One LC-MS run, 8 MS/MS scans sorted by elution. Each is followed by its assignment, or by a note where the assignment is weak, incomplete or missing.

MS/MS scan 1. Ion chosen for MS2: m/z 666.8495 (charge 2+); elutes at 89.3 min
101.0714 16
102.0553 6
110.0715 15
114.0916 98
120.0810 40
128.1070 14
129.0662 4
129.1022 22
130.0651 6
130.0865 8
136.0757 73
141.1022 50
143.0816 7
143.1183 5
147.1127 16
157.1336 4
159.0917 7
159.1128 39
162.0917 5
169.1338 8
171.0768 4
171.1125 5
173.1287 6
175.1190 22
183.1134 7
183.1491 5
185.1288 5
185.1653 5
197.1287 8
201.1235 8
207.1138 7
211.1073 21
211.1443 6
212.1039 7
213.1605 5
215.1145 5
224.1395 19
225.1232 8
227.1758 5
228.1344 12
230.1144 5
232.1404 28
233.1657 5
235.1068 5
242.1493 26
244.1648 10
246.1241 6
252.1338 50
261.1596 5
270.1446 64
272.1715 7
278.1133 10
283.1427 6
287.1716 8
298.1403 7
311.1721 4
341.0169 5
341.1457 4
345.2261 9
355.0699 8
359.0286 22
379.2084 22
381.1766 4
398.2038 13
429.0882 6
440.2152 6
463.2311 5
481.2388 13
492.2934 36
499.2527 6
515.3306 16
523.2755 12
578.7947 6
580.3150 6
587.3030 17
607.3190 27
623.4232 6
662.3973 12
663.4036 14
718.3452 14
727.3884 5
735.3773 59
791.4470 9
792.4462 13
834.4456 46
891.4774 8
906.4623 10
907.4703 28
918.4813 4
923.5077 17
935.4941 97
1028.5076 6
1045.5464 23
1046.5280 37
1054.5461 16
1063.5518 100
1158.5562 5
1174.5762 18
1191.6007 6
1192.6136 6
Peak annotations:
1063.5518: y9
114.0916: a1
935.4941: y8
270.1446: b2
735.3773: y6
252.1338: b2-H2O
834.4456: y7
120.0810: Imm-F
1046.5280: y9-NH3
492.2934: y4
232.1404: y2
607.3190: y5
242.1493: a2
1045.5464: y9-H2O
175.1190: y1
379.2084: y3
1174.5762: y10-NH3
587.3030: y10-H2O(2+)
101.0714: Imm-Q
718.3452: y6-NH3
398.2038: b3
481.2388: b4-H2O
228.1344: VQ internal
523.2755: y9-H2O(2+)
201.1235: TV internal
212.1039: QT-H2O internal
183.1134: TV-H2O internal
499.2527: b4
1192.6136: y10+i
1191.6007: y10
173.1287: TV-CO internal
215.1145: y2-NH3
230.1144: QT internal
261.1596: LF internal
233.1657: LF-CO internal
381.1766: b3-NH3
Candidate: [Acetyl]-VQQTVQDLFGR (85%)
Molecular formula: C58H93N17O19 | Matched intensity: 58% | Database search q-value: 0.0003

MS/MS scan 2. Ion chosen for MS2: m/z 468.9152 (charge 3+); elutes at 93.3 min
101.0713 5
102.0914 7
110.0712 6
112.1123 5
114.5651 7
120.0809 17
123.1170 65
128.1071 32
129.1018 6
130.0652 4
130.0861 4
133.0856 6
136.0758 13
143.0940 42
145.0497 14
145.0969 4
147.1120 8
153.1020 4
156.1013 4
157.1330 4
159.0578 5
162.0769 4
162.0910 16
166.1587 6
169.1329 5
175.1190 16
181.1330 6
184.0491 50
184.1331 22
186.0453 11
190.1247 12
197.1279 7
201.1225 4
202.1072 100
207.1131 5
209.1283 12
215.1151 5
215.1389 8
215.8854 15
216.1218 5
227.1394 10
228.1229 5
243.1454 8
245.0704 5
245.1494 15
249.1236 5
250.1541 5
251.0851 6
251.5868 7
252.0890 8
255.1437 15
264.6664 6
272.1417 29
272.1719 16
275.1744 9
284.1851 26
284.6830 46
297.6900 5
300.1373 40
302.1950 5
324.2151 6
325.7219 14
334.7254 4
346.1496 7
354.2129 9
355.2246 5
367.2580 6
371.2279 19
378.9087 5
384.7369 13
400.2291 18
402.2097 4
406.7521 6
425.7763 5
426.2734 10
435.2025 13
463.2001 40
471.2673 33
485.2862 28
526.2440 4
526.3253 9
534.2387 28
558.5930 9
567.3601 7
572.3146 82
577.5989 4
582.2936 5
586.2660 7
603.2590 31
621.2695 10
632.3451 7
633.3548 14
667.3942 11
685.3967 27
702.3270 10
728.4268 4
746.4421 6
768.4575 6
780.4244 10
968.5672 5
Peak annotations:
572.3146: y5
300.1373: b2
463.2001: b3
471.2673: y4
603.2590: b5-H2O
272.1417: a2
534.2387: b4
685.3967: y6
371.2279: ASVL internal
400.2291: y3
175.1190: y1
272.1719: y2
255.1437: y2-NH3
435.2025: a3
136.0758: Imm-Y
667.3942: y6-H2O
702.3270: b6-H2O
621.2695: b5
101.0713: Imm-Q
159.0578: a1
Candidate: [Delta:H(2)C(2)]-C[Carbamidomethyl]LYASVLTAQPR (90%)
Matched intensity: 33% | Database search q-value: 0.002

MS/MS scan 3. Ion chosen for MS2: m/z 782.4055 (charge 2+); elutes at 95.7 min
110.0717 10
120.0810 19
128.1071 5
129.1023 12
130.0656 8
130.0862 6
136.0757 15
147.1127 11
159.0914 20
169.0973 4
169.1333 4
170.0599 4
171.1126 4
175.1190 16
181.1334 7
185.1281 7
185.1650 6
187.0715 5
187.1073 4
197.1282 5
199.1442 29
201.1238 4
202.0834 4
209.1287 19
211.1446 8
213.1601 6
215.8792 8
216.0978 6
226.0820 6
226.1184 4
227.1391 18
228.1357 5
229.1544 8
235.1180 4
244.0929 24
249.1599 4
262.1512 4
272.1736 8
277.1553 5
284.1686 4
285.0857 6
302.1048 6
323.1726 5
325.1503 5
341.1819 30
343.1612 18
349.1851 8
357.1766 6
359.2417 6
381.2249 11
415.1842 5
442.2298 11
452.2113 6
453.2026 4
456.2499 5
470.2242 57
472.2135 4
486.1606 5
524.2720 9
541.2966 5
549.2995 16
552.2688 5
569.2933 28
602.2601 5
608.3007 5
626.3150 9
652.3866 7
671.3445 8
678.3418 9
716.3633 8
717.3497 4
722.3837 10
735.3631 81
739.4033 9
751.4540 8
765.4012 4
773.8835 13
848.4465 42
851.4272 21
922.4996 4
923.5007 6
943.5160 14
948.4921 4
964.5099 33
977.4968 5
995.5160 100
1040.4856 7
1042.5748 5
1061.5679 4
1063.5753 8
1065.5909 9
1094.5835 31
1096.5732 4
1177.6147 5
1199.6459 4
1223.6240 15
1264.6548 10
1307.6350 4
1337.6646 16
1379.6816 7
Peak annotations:
995.5160: y9
735.3631: y7
470.2242: b4
848.4465: y8
1094.5835: y10
341.1819: b3
199.1442: a2
569.2933: b5
244.0929: NE internal
120.0810: Imm-F
209.1287: b2-H2O
343.1612: NEV internal
227.1391: b2
549.2995: y5
175.1190: y1
1337.6646: y12
1223.6240: y11
773.8835: parent-NH3(2+)
442.2298: a4
678.3418: y6
716.3633: b6
349.1851: y3
357.1766: LNE internal
452.2113: b4-H2O
226.0820: NE-H2O internal
216.0978: NE-CO internal
325.1503: NEV-H2O internal
323.1726: b3-H2O
552.2688: b5-NH3
228.1357: LN internal
187.0715: GE internal
977.4968: y9-H2O
541.2966: a5
453.2026: b4-NH3
717.3497: y7-H2O
262.1512: y2
171.1126: IG internal
201.1238: SL internal
Candidate: [Acetyl]-ALNEVFIGESLSSR (70%)

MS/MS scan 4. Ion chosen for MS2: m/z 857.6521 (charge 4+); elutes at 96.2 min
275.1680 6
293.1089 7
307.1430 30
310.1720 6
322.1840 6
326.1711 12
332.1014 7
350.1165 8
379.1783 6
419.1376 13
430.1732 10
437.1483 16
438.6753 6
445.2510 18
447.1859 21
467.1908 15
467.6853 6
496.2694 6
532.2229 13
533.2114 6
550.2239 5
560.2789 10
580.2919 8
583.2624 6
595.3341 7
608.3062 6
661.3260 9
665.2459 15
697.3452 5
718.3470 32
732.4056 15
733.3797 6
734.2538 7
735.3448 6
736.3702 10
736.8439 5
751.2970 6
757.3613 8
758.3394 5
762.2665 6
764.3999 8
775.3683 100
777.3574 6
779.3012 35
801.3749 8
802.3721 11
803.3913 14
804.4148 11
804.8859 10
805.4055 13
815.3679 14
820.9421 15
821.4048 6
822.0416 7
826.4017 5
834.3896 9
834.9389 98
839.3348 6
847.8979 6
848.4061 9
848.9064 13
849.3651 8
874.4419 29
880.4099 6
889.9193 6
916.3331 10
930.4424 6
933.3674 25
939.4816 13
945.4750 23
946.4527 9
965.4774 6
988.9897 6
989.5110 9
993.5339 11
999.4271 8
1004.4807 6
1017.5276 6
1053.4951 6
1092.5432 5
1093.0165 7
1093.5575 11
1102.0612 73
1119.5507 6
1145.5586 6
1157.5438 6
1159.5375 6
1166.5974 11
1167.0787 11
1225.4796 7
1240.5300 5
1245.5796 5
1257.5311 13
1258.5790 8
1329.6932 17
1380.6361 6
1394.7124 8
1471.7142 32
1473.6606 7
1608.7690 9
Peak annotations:
775.3683: y8
1102.0612: y23(2+)
779.3012: b6
718.3470: y7
1471.7142: y16
874.4419: y9
933.3674: b8
945.4750: y10
447.1859: PGYE internal
445.2510: y4
437.1483: b3
532.2229: b4-H2O
939.4816: y20(2+)
419.1376: b3-H2O
326.1711: PEV internal
804.8859: y17(2+)
560.2789: y5
1608.7690: y17
661.3260: y6
757.3613: y8-H2O
350.1165: b2
1225.4796: b10
379.1783: y8-H2O(2+)
758.3394: y8-NH3
Candidate: [Acetyl]-C[Carbamidomethyl]FSIDNPGYEPEVVAVHPGGDTVAVGGTDGNVR (85%)
Molecular formula: C147H223N41O52S | Matched intensity: 42% | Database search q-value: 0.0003

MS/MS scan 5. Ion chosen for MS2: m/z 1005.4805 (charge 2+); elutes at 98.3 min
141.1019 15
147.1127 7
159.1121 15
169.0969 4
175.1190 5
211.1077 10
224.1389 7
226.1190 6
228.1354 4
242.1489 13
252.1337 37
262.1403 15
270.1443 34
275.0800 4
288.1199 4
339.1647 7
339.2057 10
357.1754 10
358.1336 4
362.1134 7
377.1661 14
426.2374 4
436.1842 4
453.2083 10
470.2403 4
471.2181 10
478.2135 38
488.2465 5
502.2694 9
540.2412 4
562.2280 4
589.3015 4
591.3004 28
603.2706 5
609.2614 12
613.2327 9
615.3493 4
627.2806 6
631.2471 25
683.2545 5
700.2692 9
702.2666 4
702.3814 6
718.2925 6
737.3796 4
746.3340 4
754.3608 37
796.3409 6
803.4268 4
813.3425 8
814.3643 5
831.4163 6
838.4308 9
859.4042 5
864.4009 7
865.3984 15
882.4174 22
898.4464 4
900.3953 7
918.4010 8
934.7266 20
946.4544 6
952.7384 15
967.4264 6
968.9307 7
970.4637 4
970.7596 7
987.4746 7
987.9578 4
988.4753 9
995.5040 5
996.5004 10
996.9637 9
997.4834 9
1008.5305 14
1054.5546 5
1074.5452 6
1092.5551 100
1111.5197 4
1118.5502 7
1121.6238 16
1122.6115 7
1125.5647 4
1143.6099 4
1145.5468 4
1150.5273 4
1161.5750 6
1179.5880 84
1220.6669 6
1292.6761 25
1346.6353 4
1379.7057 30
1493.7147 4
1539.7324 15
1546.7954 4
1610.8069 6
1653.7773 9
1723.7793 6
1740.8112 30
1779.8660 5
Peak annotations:
1092.5551: y9
1179.5880: y10
478.2135: y4
754.3608: y6
252.1337: b2-H2O
270.1443: b2
1379.7057: y12
1740.8112: y15
591.3004: y5
1292.6761: y11
631.2471: b5
882.4174: y7
1539.7324: y13
865.3984: y7-NH3
262.1403: y2
377.1661: y3
242.1489: a2
471.2181: b4
453.2083: b4-H2O
357.1754: b3
502.2694: PIQY internal
996.9637: parent-NH3(2+)
1653.7773: y14
700.2692: b6-H2O
918.4010: b8
147.1127: y1
362.1134: SNC[Carbamidomethyl] internal
864.4009: y7-H2O
900.3953: b8-H2O
339.1647: b3-H2O
1074.5452: y9-H2O
1723.7793: y15-NH3
1161.5750: y10-H2O
995.5040: y8
275.0800: NC[Carbamidomethyl] internal
615.3493: PIQYL internal
426.2374: SPIQ internal
Candidate: [Acetyl]-VQSNC[Carbamidomethyl]SLSPIQYLTDDK (85%)
Molecular formula: C85H136N22O32S | Matched intensity: 63% | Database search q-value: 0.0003

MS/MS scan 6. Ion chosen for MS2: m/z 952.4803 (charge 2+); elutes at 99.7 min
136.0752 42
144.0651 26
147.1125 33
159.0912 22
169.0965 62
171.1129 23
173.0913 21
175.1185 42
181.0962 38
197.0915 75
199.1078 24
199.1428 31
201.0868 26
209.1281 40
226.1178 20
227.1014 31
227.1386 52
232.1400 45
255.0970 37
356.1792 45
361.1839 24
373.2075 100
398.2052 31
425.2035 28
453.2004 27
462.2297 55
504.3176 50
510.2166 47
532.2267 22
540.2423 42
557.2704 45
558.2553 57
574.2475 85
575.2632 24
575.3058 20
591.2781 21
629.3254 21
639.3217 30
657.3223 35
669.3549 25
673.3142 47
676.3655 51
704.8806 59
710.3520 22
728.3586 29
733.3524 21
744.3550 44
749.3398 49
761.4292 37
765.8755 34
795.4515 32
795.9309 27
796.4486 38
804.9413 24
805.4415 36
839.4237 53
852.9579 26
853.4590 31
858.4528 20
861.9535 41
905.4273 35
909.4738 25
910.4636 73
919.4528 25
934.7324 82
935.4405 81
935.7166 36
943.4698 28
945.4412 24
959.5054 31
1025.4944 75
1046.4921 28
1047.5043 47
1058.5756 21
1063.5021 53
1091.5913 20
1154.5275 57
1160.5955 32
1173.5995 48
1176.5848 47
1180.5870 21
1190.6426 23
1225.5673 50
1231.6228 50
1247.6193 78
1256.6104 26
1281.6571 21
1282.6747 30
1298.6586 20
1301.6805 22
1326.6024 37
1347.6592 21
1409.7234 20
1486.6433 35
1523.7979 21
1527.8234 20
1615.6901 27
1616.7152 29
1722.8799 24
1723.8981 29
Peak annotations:
1173.5995: y11
744.3550: b15(2+)
175.1185: y1
959.5054: y9
1046.4921: b10
943.4698: parent-H2O(2+)
945.4412: b9
1301.6805: y12
532.2267: b5
1058.5756: y10
858.4528: y8
Candidate: SSDELAKDVTGAEALLER (70%)

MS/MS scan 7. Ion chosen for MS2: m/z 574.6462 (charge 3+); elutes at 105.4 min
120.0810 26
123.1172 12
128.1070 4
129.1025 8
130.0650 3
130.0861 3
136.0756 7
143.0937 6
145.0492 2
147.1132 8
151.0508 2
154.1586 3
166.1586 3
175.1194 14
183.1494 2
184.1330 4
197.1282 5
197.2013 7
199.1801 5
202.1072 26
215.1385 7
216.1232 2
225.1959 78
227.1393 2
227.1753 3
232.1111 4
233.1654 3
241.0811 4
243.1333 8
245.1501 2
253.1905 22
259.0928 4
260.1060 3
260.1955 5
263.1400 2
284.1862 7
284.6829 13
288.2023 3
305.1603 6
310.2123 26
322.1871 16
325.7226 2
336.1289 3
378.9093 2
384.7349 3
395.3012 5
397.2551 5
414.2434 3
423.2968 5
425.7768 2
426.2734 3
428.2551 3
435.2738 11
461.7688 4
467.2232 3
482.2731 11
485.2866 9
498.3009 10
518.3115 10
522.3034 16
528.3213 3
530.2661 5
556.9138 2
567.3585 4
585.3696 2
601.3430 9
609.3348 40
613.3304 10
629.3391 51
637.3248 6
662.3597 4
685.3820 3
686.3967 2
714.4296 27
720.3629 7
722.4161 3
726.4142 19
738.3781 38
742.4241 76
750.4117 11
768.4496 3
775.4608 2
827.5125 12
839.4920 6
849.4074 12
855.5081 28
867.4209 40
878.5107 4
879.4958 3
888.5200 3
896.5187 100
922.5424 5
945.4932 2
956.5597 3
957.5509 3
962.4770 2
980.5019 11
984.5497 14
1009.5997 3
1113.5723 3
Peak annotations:
742.4241: b6
629.3391: b5
609.3348: y5
867.4209: y7
738.3781: y6
855.5081: b7
714.4296: a6
120.0810: Imm-F
322.1871: y2
522.3034: y4
175.1194: y1
984.5497: b8
827.5125: a7
849.4074: y7-H2O
482.2731: b4
980.5019: y8
435.2738: y3
601.3430: a5
243.1333: EL internal
215.1385: EL-CO internal
720.3629: y6-H2O
305.1603: y2-NH3
199.1801: LL-CO internal
259.0928: EE internal
241.0811: EE-H2O internal
227.1753: LL internal
956.5597: a8
428.2551: b7(2+)
Candidate: [Delta:H(2)C(2)]-RGELFLLEESSIFR (50%)

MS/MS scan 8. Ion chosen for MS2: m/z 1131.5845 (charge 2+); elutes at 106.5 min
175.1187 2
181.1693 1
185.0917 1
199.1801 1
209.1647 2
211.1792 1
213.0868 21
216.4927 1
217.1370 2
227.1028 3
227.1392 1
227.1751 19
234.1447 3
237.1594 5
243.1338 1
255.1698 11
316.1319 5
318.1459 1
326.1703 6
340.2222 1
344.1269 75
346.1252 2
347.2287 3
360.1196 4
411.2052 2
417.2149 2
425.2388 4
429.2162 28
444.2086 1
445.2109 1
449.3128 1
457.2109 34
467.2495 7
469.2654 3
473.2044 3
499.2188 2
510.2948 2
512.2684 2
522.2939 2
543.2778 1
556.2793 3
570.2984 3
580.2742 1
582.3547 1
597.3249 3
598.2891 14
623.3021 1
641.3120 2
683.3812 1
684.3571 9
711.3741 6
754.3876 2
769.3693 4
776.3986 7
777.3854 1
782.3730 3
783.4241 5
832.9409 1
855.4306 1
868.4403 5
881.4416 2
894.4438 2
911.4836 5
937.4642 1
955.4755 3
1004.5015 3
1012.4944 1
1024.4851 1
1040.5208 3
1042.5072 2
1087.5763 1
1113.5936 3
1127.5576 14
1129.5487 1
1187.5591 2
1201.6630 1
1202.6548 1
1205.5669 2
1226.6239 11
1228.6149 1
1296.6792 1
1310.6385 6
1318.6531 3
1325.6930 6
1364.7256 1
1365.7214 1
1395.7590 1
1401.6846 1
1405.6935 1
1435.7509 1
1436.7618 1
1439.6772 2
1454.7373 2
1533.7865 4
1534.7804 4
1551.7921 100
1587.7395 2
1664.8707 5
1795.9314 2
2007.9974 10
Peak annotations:
1551.7921: y14
344.1269: PDM internal
457.2109: PDMI internal
213.0868: PD internal
227.1751: a2
1127.5576: y10
598.2891: b5
1226.6239: y11
255.1698: b2
2007.9974: y18
684.3571: y6
467.2495: b4
776.3986: y14(2+)
326.1703: PEV internal
1325.6930: y12
711.3741: b6
237.1594: b2-H2O
1664.8707: y15
783.4241: y7
911.4836: y8
1534.7804: y14-H2O+i
425.2388: PEVV internal
1533.7865: y14-H2O
570.2984: a5
1040.5208: y9
1004.5015: y18(2+)
597.3249: y5
227.1028: PE internal
234.1447: y2
347.2287: y3
1454.7373: y13
510.2948: y4
641.3120: PEVVSE internal
512.2684: PEVVS internal
683.3812: a6
185.0917: PD-CO internal
580.2742: b5-H2O
444.2086: VSEQ internal
832.9409: y15(2+)
937.4642: b8
Candidate: [Acetyl]-LVPDMIPEVVSEQVSSYLSK (85%)
Molecular formula: C101H164N22O34S | Matched intensity: 75% | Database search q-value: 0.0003

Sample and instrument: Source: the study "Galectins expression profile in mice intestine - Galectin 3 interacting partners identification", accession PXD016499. The biological source of the sample is Mus musculus. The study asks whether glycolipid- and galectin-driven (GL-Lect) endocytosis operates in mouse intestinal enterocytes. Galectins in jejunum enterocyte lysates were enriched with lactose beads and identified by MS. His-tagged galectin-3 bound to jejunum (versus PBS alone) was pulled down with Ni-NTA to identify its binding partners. Recorded for this sample: strain: C57BL/6; material: jejunum enterocytes. The digest was prepared with trypsin. The data were collected using HCD fragmentation.